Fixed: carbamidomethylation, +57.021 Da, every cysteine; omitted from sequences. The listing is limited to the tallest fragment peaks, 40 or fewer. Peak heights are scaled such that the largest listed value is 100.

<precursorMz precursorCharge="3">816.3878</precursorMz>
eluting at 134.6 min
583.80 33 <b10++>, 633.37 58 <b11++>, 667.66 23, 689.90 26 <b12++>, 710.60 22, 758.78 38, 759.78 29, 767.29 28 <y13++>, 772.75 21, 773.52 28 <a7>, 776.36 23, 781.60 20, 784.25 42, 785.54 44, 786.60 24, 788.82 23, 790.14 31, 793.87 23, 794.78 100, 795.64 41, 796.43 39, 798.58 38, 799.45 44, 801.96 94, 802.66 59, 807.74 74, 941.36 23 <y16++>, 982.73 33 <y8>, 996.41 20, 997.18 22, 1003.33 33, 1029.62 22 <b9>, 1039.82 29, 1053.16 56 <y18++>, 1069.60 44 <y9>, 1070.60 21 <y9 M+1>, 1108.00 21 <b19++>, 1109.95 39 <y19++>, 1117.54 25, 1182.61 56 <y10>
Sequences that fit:
- [Carbamyl]-EGISHSFIDHVLSEQEYAQSK, 0.70
- another sequence or form, 0.30
Precursor neutral mass: 2446.142 Da

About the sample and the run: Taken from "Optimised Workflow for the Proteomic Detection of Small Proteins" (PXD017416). The sample is from Bacillus subtilis subsp. subtilis str. 168. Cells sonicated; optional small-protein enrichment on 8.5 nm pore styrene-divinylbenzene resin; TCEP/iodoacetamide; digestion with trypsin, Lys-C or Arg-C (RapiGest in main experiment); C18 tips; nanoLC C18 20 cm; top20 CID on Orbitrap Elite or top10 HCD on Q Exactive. The sample: strain: 168 trp+; material: cells; extract: Lys-C digest; method: LTQ Orbitrap Elite, CID. The peptides come from proteins digested with trypsin. Ion dissociation was performed by CID. Fragment tolerance: 0.5 m/z.